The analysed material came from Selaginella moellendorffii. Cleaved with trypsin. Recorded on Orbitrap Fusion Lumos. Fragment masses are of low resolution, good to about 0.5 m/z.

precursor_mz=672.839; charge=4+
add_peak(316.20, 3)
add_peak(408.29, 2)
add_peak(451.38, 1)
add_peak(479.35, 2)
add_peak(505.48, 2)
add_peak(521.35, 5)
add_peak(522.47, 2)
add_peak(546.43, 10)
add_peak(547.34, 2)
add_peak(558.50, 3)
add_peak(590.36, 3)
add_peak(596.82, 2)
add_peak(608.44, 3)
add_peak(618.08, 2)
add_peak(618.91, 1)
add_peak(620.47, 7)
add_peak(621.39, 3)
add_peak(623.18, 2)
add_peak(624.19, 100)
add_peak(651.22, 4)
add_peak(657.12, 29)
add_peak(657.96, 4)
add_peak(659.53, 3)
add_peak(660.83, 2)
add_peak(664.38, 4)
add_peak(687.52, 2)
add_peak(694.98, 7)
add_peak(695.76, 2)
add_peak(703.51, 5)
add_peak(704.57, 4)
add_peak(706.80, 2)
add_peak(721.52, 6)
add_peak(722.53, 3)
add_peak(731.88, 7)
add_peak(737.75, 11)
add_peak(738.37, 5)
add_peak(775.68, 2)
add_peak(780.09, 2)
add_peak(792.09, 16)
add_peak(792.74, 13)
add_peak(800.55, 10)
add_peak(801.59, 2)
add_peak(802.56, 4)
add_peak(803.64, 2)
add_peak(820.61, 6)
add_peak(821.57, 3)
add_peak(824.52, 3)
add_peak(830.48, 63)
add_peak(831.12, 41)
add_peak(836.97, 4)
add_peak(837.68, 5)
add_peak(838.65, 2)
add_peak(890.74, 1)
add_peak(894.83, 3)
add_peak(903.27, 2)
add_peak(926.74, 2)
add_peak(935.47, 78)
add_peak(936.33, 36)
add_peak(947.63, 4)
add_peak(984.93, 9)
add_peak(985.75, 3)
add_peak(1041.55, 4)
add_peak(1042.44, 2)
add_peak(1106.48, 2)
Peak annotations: b3+ 316.20; b4+ 479.35; b5-H2O+ 590.36; b5+ 608.44; y18+++ or b18-H2O+++ 657.12; y13++ 706.80; b6+ 721.52; b6+ iso1 722.53; y20+++ 737.75; y14++ 780.09; y21+++ 792.09; y7-H2O+ 800.55; b7-H2O+ 802.56; b7+ 820.61; b7+ iso1 821.57; y22+++ 830.48; y15++ 836.97; y18++ or b18-H2O++ 984.93
What it could be:
* SLDYELVPVNM(ox)AAGEHKDPQFLAK [confident]
Formula: C120H186N30O38S | Calculated monoisotopic mass: 2687.3265 Da | Share of listed intensity explained: 31% | Cleavages seen: 9 of 23 | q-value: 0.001 | Neutral mass: 2687.327 Da | Order not fixed by the main ion series: S1-L2, P8-V9, A12-K24